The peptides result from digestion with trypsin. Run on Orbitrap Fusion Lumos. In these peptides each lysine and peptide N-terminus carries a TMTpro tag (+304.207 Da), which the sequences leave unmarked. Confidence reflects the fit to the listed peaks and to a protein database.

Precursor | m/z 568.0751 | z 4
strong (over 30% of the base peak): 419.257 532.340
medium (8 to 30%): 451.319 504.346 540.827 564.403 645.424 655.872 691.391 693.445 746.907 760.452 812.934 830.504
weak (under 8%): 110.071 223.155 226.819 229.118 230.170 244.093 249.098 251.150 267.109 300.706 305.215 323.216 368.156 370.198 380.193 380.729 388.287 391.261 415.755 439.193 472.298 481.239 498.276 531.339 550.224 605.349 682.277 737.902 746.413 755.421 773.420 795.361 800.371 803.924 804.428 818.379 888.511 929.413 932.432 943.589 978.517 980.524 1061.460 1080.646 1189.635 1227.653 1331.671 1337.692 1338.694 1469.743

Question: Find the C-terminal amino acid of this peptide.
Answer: Residue: lysine (K).

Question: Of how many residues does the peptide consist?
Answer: Its length is 14 residues.

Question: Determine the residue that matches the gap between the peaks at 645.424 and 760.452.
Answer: That is a gap of 115.028, so it matches aspartate (D) (residue mass 115.027).

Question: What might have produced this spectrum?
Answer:
1. NLLDQATEHLHELK (99%)

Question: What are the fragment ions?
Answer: 110.071: Imm-H, 223.155: internal HL-CO, 229.118: internal LD, 244.093: internal DQ, 249.098: internal EH-H2O, 251.150: internal HL, 267.109: internal EH, 305.215: cleaved tag, 368.156: internal TEH, 380.193: internal EHL, 391.261: a1, 415.755: y4++, 419.257: b1, 439.193: internal ATEH, 451.319: y1, 472.298: y5++, 481.239: internal TEHL, 504.346: a2, 532.340: b2, 540.827: y6++, 564.403: y2, 605.349: y7++, 645.424: b3, 655.872: y8++, 691.391: y9++, 693.445: y3, 746.413: y10-H2O++, 746.907: y10-NH3++, 755.421: y10++, 760.452: b4, 803.924: y11-H2O++, 804.428: y11-NH3++, 812.934: y11++, 830.504: y4, 888.511: b5, 943.589: y5, 1080.646: y6, 1189.635: b8

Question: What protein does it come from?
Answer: Restriction endonuclease type I HsdR N-terminal domain-containing protein (Bd2673, Q6MJU5), residues 13 to 26.

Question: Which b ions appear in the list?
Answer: b1, b2, b3, b4, b5 and b8.

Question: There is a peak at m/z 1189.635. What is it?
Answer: m/z 1189.635 is due to b8, that is, the first 8 residues (NLLDQATE), charge 1+.